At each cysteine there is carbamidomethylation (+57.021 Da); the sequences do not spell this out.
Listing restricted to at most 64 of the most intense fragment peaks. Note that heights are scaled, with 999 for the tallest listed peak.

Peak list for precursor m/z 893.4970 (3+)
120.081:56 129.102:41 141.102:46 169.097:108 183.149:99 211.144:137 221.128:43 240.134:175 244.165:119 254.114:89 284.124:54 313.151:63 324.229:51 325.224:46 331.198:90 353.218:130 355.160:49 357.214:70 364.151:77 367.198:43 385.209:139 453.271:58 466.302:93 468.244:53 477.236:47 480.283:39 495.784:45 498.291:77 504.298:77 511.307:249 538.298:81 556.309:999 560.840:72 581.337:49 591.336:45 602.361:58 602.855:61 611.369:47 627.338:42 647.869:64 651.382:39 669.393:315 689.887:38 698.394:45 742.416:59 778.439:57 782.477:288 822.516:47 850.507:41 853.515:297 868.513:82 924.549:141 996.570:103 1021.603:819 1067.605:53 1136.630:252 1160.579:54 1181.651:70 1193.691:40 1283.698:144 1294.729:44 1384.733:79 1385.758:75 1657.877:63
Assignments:
244.165 y2
331.198 y3
556.309 y6
669.393 y7
782.477 y8
853.515 y9
924.549 y10
1021.603 y11
511.307 y11^2
1136.630 y12
1283.698 y13
1384.733 y14
385.209 b4
498.291 b5
627.338 b6
868.513 b8
996.570 b9
1067.605 b10
1181.651 b11
591.336 b11^2
1294.729 b12
647.869 b12^2
698.394 b13^2
1657.877 b15
129.102 y1-H2O
221.128 y5-H2O^2
538.298 y6-H2O
651.382 y7-H2O
254.114 b3-H2O
367.198 b4-H2O
480.283 b5-H2O
850.507 b8-H2O
689.887 b13-NH3^2
357.214 a4
141.102 int. PA-CO
169.097 int. PA
183.149 int. PL-CO
211.144 int. PL
240.134 int. PAA
284.124 int. DPA
313.151 int. PGAS
324.229 int. PLI
353.218 int. PAAL
355.160 int. DPAA
364.151 int. TFD
453.271 int. PLIE
466.302 int. PAALL
477.236 int. LTFD
120.081 imm F
Leading candidate: SSPLIEKLQANLTFDPAALLPGASPK
ID confidence: 0.99
Alternatives: n/a
Modified residues: none | Matched intensity: 88% | Bonds covered: 18 of 25 | From protein: CapZ-interacting protein (RCSD1, Q6JBY9) | Protein positions: 82-107 | Protein's organism: Homo sapiens | Measured neutral mass: 2677.469 Da | Order not fixed by the main ion series: S1-L4, K7-L8, P21-A23, P25-K26

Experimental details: Species of origin: Homo sapiens. Enzyme: trypsin. The peptide ions were fragmented by HCD.